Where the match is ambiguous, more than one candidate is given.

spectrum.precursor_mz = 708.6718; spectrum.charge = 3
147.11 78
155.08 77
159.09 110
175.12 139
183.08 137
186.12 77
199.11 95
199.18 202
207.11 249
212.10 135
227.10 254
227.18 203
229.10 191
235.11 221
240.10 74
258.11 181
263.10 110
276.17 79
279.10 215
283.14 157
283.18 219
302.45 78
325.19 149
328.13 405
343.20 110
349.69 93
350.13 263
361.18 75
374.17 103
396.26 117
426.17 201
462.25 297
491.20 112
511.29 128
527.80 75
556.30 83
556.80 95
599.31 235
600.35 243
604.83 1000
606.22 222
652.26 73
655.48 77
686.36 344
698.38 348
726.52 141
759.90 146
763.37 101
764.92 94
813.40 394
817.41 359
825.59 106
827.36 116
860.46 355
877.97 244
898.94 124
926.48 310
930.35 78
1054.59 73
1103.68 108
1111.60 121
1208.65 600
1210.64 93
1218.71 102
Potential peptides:
1. C(+39.99)LAYDFYPGKIDVHWTR (70%)
Neutral mass: 2122.994 Da
Peak assignments: y1 175.12, y2 276.17, y3 462.25, y4 599.31, y5 698.38, y5^2 349.69, y6 813.40, y7 926.48, y8 1054.59, y8^2 527.80, y9 1111.60, y9^2 556.30, y10 1208.65, y10^2 604.83, y11^2 686.36, y12^2 759.90, y13^2 817.41, y14^2 898.94, b3 328.13, b4 491.20, b5 606.22, a2 229.10, PG internal 155.08, GK internal 186.12, AY-CO internal 207.11, AY internal 235.11, DF internal 263.10, YD internal 279.10, PGK internal 283.18, AYD internal 350.13, PGKI internal 396.26, YDF internal 426.17, PGKID internal 511.29, imm W 159.09, y9^2 M+1 556.80

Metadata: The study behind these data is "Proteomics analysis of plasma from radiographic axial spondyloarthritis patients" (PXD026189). Sample: Homo sapiens. Digested with trypsin. Mass spectrometer: Q Exactive HF.